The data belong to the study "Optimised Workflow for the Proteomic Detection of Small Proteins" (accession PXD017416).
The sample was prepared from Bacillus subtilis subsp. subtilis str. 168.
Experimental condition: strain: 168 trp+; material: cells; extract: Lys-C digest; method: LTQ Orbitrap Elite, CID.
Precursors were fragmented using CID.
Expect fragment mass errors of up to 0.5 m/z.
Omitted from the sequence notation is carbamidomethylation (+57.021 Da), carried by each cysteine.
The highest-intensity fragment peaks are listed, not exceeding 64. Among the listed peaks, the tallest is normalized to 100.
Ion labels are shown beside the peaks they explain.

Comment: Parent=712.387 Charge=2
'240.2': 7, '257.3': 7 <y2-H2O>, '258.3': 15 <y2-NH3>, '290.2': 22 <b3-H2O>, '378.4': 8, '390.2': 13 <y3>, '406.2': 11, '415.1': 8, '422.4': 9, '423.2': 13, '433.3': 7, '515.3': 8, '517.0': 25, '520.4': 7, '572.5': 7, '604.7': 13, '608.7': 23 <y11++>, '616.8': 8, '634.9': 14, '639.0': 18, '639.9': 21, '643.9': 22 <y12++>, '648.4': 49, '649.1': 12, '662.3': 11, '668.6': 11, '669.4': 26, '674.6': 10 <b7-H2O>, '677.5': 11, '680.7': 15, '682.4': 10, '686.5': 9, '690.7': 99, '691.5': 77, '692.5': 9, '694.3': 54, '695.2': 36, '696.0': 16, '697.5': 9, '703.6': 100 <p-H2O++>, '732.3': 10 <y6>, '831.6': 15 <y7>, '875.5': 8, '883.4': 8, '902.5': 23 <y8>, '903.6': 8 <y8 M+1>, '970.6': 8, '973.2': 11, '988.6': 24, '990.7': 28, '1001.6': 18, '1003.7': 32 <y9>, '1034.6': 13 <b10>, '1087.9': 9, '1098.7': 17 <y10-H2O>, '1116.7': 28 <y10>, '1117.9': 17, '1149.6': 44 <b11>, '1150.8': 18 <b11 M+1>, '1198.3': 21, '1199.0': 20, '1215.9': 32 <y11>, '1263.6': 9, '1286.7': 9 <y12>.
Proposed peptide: HAVITAVARDDQK
Conf.: near certain
Chemical formula: C60H102N20O20
Share of listed intensity explained: 36%
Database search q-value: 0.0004
Observed mass: 1422.759 Da
Order not shown by the fragments: A8-D10, Q12-K13